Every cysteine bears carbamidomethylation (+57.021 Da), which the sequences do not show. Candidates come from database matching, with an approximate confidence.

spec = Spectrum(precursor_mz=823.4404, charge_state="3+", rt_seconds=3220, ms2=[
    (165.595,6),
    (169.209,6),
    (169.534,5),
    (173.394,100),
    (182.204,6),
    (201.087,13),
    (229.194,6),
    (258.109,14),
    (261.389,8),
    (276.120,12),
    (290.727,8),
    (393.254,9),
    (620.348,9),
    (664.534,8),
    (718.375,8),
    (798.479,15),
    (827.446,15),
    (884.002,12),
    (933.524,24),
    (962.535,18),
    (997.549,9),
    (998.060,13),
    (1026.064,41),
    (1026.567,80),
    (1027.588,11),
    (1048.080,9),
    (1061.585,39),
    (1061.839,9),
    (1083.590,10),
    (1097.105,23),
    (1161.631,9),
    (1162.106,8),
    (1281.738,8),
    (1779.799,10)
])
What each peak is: b(19)^2 isotope (1026.57), b(19)^2 (1026.06), b(20)^2 (1061.59), b(16)^2 (933.52), b(21)^2 (1097.11), b(7) (798.48), b(14)^2 (827.45), y(3)-18 (258.11), y(3) (276.12), b(15)^2 (884.00), b(18)^2 (997.55), b(22)^2 (1161.63)
Call: TKENIVLFIDEIHTLVGAGAAEGA
Chance of being right: 90%
Mods: none
Chemical formula: C110H178N28O36
Theoretical neutral mass: 2467.2959 Da
Mass error: +1.4 ppm
Matched intensity: 51%
Protein's organism: Ferrimicrobium acidiphilum
Residues the ladder does not order: T1-L7, F8-T14, G17-A18, G23-A24

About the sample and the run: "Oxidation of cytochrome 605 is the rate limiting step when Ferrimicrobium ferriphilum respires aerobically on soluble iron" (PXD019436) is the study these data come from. The sample comes from Ferrimicrobium acidiphilum DSM 19497. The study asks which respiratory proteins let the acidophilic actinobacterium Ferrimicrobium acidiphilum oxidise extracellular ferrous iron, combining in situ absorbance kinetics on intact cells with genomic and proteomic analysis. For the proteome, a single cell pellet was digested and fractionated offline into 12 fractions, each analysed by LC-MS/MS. Sample conditions: run type: fraction series; strain: DSM 19497; material: cells; fraction: basic reverse phase fraction 02. Protease used: trypsin. MS/MS on Orbitrap Fusion, fragmentation by HCD.